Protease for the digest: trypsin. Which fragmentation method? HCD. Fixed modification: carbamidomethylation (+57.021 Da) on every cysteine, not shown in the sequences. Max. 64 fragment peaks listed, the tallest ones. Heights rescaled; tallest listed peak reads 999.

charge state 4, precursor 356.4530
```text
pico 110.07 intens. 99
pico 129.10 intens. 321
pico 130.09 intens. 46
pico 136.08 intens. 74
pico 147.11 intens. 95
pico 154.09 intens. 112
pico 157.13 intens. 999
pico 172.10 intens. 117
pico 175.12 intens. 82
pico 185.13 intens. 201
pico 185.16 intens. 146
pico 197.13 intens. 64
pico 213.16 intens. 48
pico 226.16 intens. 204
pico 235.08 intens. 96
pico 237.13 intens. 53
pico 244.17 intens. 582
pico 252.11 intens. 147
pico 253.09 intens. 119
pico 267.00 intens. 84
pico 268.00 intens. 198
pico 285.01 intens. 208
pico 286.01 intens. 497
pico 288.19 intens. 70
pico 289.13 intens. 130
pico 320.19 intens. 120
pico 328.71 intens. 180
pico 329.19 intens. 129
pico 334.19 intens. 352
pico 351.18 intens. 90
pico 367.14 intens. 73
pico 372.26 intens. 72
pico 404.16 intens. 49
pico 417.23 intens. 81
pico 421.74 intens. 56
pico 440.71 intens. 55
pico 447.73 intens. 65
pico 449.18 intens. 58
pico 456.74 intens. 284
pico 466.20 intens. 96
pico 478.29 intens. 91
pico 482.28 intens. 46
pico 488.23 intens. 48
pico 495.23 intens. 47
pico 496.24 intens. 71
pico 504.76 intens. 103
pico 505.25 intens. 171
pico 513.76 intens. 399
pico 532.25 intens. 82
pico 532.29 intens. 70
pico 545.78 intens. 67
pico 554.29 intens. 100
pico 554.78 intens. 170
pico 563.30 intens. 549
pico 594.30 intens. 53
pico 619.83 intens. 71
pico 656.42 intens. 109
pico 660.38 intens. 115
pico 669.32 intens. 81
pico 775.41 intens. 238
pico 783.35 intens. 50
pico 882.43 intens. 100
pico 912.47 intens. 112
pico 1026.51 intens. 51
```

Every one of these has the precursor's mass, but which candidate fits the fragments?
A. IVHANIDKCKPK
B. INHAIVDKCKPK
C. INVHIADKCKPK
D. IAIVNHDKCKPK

D fits best. Matches (b and y ions) = 8 for A, 7 for B, 7 for C and 13 for D.

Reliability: 0.99
Fragment matches: 147.11 y1 | 244.17 y2 | 372.26 y3 | 532.29 y4 | 660.38 y5 | 775.41 y6 | 912.47 y7 | 456.74 y7²⁺ | 1026.51 y8 | 513.76 y8²⁺ | 563.30 y9²⁺ | 619.83 y10²⁺ | 185.13 b2 | 129.10 y1-H2O | 130.09 y1-NH3 | 226.16 y2-H2O | 447.73 y7-H2O²⁺ | 504.76 y8-H2O²⁺ | 505.25 y8-NH3²⁺ | 554.29 y9-H2O²⁺ | 554.78 y9-NH3²⁺ | 157.13 a2 | 185.16 internal IV-CO | 213.16 internal IV | 252.11 internal NH | 253.09 internal HD | 289.13 internal KC | 351.18 internal VNH | 367.14 internal NHD | 404.16 internal DKC | 417.23 internal KCK | 466.20 internal VNHD | 495.23 internal NHDK | 532.25 internal DKCK | 110.07 Imm-H